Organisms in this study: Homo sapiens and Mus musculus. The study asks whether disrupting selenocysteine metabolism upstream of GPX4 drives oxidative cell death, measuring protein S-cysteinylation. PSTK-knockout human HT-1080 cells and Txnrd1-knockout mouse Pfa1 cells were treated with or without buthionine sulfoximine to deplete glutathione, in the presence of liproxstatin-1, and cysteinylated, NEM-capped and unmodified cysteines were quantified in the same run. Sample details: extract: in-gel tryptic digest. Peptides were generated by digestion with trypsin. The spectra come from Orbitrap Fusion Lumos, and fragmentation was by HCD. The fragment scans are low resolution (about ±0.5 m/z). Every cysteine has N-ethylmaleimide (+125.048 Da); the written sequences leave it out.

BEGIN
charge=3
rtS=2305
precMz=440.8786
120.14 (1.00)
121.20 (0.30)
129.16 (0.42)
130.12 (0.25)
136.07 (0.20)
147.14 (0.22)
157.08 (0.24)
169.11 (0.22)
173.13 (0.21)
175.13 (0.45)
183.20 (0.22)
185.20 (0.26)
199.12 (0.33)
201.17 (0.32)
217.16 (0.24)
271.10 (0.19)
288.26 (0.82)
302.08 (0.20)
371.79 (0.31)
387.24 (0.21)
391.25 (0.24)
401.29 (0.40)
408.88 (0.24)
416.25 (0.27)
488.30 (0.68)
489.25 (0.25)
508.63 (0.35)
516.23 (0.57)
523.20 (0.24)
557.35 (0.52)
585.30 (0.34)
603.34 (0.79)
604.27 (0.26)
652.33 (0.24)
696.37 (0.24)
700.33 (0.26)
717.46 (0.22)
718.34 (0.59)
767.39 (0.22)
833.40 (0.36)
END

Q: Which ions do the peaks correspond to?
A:
y1-H2O: 157.08
y1: 175.13
b1: 199.12
y3(2+): 201.17
y2-NH3: 271.10
y2: 288.26
b3: 387.24
y3: 401.29
y4: 488.30
y4+i: 489.25
b4: 516.23
y5: 603.34
y5+i: 604.27
y6-H2O or b6-H2O: 700.33
y6 or b6: 718.34
b7: 833.40

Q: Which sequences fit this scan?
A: (+42.01)-RMGESDDSILR, 0.85